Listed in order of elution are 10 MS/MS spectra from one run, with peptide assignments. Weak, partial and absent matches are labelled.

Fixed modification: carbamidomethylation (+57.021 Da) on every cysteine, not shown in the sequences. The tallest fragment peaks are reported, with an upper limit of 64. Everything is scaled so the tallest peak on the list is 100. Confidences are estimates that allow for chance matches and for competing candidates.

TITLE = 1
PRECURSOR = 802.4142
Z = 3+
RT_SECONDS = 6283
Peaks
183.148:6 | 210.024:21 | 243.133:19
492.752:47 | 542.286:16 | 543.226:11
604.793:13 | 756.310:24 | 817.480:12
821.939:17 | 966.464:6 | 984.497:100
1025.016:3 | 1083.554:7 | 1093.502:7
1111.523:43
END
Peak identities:
984.497 → y9
492.752 → y9++
542.286 → y10++
1025.016 → y19++
243.133 → b2
1111.523 → b10
604.793 → b11++
Putative peptide: ELLPKDENGDPIVPEGPKEAEK selected as M+1
How sure: 90%
Other contenders: none
Modifications: none; Theoretical neutral mass: 2403.2169 Da

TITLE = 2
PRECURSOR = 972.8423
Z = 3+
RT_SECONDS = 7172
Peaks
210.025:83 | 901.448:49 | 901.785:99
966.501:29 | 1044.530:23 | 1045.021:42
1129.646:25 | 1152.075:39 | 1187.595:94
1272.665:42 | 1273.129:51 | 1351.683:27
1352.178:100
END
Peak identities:
1044.530 → y17++
1152.075 → y19++
1187.595 → y20++
1351.683 → y24++
966.501 → prec-NH3+++
1352.178 → y24++ 13C
Putative peptide: VLSAGIATNPNHRPQQDELERLAEQK selected as M+2
How sure: 60%
Other contenders: none

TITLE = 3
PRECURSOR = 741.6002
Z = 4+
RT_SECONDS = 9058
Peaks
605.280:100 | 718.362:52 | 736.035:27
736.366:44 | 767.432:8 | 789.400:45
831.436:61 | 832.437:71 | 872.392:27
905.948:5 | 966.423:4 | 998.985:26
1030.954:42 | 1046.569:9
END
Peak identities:
605.280 → y5
718.362 → y6
789.400 → y7
872.392 → b17++
966.423 → b19++
1030.954 → b20++
Putative peptide: GDKVQRGDIMADGPSTDMGELALGQNMR selected as M+1
How sure: 60%
Other contenders: none

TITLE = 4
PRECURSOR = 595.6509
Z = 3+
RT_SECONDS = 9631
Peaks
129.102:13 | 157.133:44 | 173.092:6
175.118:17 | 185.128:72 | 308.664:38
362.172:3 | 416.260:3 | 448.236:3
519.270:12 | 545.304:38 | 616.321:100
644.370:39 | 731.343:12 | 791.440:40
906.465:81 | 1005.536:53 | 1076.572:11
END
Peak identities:
175.118 → y1
448.236 → y3
519.270 → y4
616.321 → y5
308.664 → y5++
731.343 → y6
173.092 → a2
Putative peptide: EAALKLADQLDPALCR selected as M+1
How sure: 90%
Other contenders: none
Modifications: only the fixed ones; Theoretical neutral mass: 1782.9298 Da

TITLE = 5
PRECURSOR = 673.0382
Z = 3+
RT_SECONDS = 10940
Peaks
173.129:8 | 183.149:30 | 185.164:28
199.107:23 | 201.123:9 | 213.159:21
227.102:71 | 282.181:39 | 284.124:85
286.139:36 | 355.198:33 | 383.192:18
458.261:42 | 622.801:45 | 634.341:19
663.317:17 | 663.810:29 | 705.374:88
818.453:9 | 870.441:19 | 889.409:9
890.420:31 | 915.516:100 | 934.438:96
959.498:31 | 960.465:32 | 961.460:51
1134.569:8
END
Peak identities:
634.341 → y6
705.374 → y7
915.516 → y9
458.261 → y9++
870.441 → b17-NH3++
201.123 → a2
282.181 → int(PIA)
Putative peptide: IDWKGTLSLSPIASEGTLK selected as M+1
How sure: 60%
Other contenders: none

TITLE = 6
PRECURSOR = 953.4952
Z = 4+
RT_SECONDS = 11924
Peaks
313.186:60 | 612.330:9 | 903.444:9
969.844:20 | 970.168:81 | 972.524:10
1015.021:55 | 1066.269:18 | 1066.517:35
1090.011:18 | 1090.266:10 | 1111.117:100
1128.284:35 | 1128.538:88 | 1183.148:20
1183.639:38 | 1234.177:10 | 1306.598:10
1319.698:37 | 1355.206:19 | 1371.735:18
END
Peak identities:
972.524 → y8
1371.735 → y12
1111.117 → y20++
1183.148 → y22++
1319.698 → y25++
1355.206 → y26++
970.168 → y28+++
313.186 → b3
612.330 → b6
903.444 → b8
Putative peptide: AQIVAEYQQAAGDTGSPEVQVALLTANIN(deam)KLQGHFK
How sure: 60%
Other contenders: AQIVAEYQQAAGDTGSPEVQVALLTANINKLQ(deam)GHFK (prob. 15%); AQIVAEYQQAAGDTGSPEVQVALLTAN(deam)INKLQGHFK (prob. 10%)
The site of the modification is ambiguous.

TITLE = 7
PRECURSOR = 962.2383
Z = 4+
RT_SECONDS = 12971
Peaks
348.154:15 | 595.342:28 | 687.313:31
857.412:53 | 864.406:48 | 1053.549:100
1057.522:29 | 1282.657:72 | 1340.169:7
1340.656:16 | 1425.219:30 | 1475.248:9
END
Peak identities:
857.412 → y8
1282.657 → y22++
1340.169 → y23++
1425.219 → y25++
687.313 → b7
1053.549 → b11
595.342 → int(PLVGLD)
Putative peptide: ALADCGVPLVGLDPAMTLVYRQEYQKVPGLEGCPK selected as M+1
How sure: 60%
Other contenders: none

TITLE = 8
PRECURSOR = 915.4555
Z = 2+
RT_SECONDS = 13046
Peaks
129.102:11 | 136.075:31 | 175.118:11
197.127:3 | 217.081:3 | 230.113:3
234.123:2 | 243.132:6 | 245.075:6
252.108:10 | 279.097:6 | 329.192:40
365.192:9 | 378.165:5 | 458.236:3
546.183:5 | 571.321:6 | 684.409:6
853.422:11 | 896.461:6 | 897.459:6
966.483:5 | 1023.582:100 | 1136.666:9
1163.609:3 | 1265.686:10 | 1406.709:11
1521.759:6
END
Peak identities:
175.118 → y1
329.192 → y3
458.236 → y4
571.321 → y5
684.409 → y6
1023.582 → y9
1136.666 → y10
245.075 → b2
546.183 → b5-H2O
217.081 → a2
243.132 → int(EL)
Putative peptide: EDFGDELPEIILEPGR selected as M+1
How sure: 99%
Other contenders: none
Modifications: none; Theoretical neutral mass: 1827.8891 Da

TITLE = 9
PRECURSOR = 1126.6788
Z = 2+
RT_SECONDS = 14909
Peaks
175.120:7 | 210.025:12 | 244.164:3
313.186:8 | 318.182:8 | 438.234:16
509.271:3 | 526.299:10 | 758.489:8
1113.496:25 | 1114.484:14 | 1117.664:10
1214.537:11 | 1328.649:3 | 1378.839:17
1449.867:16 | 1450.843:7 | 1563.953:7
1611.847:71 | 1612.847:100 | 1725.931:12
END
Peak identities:
175.120 → y1
758.489 → y6
1378.839 → y11
1449.867 → y12
318.182 → b3
Putative peptide: GFLIGSIIAHQLNKPLILFR selected as M+2
How sure: 90%
Other contenders: none
Modifications: none; Theoretical neutral mass: 2249.3412 Da

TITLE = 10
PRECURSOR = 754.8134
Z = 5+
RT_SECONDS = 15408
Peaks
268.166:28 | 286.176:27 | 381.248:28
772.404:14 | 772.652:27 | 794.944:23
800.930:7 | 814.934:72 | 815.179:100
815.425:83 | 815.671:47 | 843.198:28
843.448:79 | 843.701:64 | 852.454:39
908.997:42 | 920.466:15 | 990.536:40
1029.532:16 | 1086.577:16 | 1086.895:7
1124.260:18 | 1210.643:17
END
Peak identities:
794.944 → y14++
852.454 → y15++
908.997 → y16++
990.536 → y17++
1029.532 → y29+++
286.176 → b3
843.448 → y15-H2O++
268.166 → b3-H2O
381.248 → b4-H2O
Putative peptide: ALTILGLSGALSHDPSAALYIDGKLIAAAEEERFVR selected as M+2
How sure: 60%
Other contenders: none

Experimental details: Organism of origin: Pseudomonas putida KT2440. The sample: strain: PaW85 (KT2440 isogenic); material: whole cells; genotype: rluA deletion; medium: M9 glucose + casamino acids; time: mid-log phase. Proteins were proteolysed with trypsin. Note that the instrument was LTQ Orbitrap XL.